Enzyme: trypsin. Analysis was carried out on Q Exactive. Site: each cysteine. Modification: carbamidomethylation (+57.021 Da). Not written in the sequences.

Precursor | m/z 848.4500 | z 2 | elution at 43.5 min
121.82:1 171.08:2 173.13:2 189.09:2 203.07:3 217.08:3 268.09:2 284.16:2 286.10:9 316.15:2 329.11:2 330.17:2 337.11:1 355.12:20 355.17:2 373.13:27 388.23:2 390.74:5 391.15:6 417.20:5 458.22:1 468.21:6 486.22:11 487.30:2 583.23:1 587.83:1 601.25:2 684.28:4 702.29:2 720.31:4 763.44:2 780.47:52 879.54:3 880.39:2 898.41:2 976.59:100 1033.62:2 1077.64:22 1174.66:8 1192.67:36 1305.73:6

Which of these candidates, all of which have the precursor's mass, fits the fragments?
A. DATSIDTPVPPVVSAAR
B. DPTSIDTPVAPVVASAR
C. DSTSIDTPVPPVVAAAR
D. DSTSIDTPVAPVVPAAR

Choose C, DSTSIDTPVPPVVAAAR. Matched ions (b and y): 0 for A, 0 for B, 12 for C and 10 for D.

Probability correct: 0.99
Identified fragments:
int(ST-H2O) 171.08
int(ST) 189.09
b2 203.07
int(DT) 217.08
b3-H2O 286.10
int(SID) 316.15
int(IDT) 330.17
b4-H2O 373.13
y4 388.23
y8 2+ 390.74
b4 391.15
int(TSID) 417.20
b5-H2O 486.22
y5 487.30
y12-H2O 2+ 587.83
b6-H2O 601.25
b7-H2O 702.29
b7 720.31
y8-NH3 763.44
y8 780.47
y9 879.54
b9-H2O 898.41
y10 976.59
y11 1077.64
y12-H2O 1174.66
y12 1192.67
y13 1305.73